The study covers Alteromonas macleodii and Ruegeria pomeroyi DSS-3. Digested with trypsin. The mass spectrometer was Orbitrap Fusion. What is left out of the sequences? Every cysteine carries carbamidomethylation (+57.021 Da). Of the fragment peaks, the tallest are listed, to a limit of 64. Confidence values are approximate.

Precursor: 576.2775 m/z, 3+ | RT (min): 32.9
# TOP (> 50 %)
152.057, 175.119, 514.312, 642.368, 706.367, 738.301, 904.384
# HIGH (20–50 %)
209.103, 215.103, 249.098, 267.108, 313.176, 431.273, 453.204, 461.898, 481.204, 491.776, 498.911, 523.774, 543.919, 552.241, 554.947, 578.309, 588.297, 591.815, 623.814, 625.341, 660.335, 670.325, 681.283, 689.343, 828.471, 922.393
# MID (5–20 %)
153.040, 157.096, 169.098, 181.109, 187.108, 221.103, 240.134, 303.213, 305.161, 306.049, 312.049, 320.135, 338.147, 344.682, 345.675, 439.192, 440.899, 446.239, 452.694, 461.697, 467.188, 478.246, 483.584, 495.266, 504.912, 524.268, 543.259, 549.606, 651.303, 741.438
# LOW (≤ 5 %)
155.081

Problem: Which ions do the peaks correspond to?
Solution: 642.368 = y5-CH4SO, 706.367 = y5, 738.301 = b7, 514.312 = y4-CH4SO, 175.119 = y1, 904.384 = b9-H2O, 681.283 = b6, 267.108 = EH internal, 623.814 = y11++, 249.098 = EH-H2O internal, 578.309 = y4, 552.241 = b5, 922.393 = b9, 491.776 = y9-CH4SO++, 209.103 = HA internal, 554.947 = prec-CH4SO+++, 481.204 = b4, 689.343 = y5-NH3, 828.471 = y7-CH4SO, 431.273 = y3, 588.297 = y10++, 215.103 = b2, 523.774 = y9++, 461.898 = y12+++, 591.815 = y11-CH4SO++, 495.266 = y8++, 452.694 = b9-H2O++, 320.135 = EHA-H2O internal, 187.108 = a2, 741.438 = y6-CH4SO, 303.213 = y2, 504.912 = y13+++, 338.147 = EHA internal, 461.697 = b9++, 467.188 = EHAE internal, 181.109 = HA-CO internal, 155.081 = GP internal

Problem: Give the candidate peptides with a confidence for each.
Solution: VDEHAEGPSVQM[Oxidation]QKR
Certainty: 0.99